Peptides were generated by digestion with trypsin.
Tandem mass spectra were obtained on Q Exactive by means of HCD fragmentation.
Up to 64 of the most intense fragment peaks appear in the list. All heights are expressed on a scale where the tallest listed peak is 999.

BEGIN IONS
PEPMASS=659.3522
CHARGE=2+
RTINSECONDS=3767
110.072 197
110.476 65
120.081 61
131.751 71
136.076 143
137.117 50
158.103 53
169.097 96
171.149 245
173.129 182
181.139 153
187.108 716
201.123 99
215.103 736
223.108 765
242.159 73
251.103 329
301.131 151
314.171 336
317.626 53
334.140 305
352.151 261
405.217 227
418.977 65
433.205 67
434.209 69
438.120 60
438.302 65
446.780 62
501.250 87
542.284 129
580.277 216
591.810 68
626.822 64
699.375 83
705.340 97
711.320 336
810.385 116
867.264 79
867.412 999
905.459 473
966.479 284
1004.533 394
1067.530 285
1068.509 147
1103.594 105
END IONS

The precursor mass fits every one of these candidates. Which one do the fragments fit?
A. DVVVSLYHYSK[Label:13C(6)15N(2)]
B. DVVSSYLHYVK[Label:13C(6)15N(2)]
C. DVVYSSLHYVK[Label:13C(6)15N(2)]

Option A, DVVVSLYHYSK[Label:13C(6)15N(2)]. Totals of matched b and y ions: 9 for A, 4 for B and 4 for C.

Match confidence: almost certain
Peak labels: 215.10 is b2, 187.11 is a2, 905.46 is y7, 1004.53 is y8, 314.17 is b3, 405.22 is y3, 110.07 is H immonium, 136.08 is Y immonium, 542.28 is y4, 1103.59 is y9, 705.34 is y5, 242.16 is y2, 137.12 is y1-H2O